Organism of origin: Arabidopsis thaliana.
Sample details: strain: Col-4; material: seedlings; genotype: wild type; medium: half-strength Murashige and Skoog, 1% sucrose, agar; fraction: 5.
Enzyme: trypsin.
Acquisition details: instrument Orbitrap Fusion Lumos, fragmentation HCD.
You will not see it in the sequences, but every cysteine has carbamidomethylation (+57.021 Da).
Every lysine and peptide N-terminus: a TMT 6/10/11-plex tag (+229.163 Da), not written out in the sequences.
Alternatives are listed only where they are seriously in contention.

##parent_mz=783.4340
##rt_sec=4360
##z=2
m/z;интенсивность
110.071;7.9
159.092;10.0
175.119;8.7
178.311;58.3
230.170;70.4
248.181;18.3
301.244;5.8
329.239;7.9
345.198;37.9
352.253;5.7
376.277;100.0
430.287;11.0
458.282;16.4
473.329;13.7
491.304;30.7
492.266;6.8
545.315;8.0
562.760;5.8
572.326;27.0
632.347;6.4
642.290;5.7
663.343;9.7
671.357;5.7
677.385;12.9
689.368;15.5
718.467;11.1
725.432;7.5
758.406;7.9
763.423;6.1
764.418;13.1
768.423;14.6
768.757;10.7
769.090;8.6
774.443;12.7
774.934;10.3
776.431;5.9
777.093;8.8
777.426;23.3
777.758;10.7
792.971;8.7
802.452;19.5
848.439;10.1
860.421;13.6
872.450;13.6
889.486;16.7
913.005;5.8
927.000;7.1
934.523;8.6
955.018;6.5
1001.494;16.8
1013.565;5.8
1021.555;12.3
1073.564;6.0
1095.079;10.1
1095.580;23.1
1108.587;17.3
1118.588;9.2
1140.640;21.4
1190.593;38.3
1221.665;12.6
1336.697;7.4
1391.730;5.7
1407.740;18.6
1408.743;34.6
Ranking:
1. DISSGLSWN(+0.98)K - confident, 99%
Mods: deamidation on N9; Matched intensity: 46%; Backbone bonds with an ion: 9 of 9; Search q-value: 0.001; Precursor neutral mass: 1564.853 Da; Order not shown by the fragments: none
Assignments:
imm W: 159.092
cleaved tag: 230.170
b1: 345.198
y1: 376.277
a2: 430.287
b2: 458.282
y2: 491.304
b3: 545.315
b4: 632.347
b5-H2O: 671.357
y3: 677.385
b5: 689.368
y4: 764.418
b6: 802.452
b7: 889.486
y6: 934.523
y7: 1021.555
y8: 1108.587
b9: 1190.593
y9: 1221.665